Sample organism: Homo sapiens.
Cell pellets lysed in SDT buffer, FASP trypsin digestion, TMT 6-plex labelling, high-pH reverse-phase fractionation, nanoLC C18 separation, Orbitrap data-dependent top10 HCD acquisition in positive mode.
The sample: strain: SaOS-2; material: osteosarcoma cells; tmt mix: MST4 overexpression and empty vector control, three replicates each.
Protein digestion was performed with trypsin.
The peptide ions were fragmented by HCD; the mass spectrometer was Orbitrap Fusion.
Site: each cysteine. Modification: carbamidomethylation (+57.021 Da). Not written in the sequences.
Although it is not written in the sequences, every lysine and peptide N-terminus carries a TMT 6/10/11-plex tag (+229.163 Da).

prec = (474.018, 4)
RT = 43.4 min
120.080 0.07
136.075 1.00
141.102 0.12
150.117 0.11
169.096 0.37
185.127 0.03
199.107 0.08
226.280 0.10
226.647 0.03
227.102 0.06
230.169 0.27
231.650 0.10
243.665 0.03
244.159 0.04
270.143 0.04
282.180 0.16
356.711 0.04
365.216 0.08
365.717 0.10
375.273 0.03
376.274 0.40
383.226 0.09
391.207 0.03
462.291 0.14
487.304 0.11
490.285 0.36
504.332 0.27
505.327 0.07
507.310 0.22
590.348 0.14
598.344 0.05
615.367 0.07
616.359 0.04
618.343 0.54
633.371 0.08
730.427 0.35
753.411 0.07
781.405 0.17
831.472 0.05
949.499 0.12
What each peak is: 376.27 y_1; 504.33 y_2; 633.37 y_3; 730.43 y_4; 365.72 y_4 2+; 831.47 y_5; 490.29 b_2; 618.34 b_3; 781.41 b_4; 949.50 b_6; 487.30 y_2-NH3; 244.16 y_2-NH3 2+; 615.37 y_3-H2O; 356.71 y_4-H2O 2+; 462.29 a_2; 590.35 a_3; 753.41 a_4; 141.10 int. PA-CO; 169.10 int. PA; 185.13 int. AL; 199.11 int. TP; 227.10 int. PE; 282.18 int. PAL; 383.23 int. PALT; 136.08 Imm-Y; 230.17 cleaved tag
Best candidate: PYQYPALTPEQK, 99%
Modified residues: only the fixed ones
Formula: C83[13C]8H139N17[15N]2O24
Bonds covered: 9 of 11
Source protein: Fructose-bisphosphate aldolase A (ALDOA, P04075)
Protein positions: 2-13
Measured neutral mass: 1892.043 Da